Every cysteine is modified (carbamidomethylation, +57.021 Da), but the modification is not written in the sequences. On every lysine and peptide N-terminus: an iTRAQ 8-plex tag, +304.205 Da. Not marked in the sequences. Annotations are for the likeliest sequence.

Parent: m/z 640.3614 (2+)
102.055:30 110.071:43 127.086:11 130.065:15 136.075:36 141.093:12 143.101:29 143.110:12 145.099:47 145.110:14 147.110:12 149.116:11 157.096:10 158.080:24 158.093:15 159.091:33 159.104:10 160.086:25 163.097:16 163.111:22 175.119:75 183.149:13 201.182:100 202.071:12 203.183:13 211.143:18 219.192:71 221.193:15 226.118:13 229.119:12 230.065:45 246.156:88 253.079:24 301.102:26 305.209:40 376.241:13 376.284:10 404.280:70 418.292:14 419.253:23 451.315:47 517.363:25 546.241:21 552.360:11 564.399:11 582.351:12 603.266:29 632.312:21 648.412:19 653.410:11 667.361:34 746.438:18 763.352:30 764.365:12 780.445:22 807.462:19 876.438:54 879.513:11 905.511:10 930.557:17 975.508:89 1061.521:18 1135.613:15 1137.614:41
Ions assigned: 175.119 y1 +R, 246.156 y2 +A, 632.312 y5 +WAE, 763.352 y6 +M, 876.438 y7 +L, 404.280 b1 +V, 517.363 b2 +L, 648.412 b3 +M, 905.511 b5 +WA, 158.093 y1-NH3, 376.284 a1, 102.055 imm(E), 159.091 imm(W)
Hits:
- VLMWAEAR	99%
Chemical formula: C51[13C]7H94N15[15N]O14S | Theoretical neutral mass: 1278.7061 Da | Precursor error: +1.7 ppm | Explained intensity: 28% | Protein match: Transmembrane protein 245 (C7M84_004490, A0A423TKD5) | Measured neutral mass: 1278.708 Da | Order taken from the database: W4-A5

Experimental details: The sample comes from Penaeus vannamei. Hepatopancreas protein extraction, iTRAQ labelling of pooled subgroups (3 per group), LC-MS/MS on a Q Exactive HF. Proteolytic enzyme: trypsin. Instrument used: Q Exactive HF.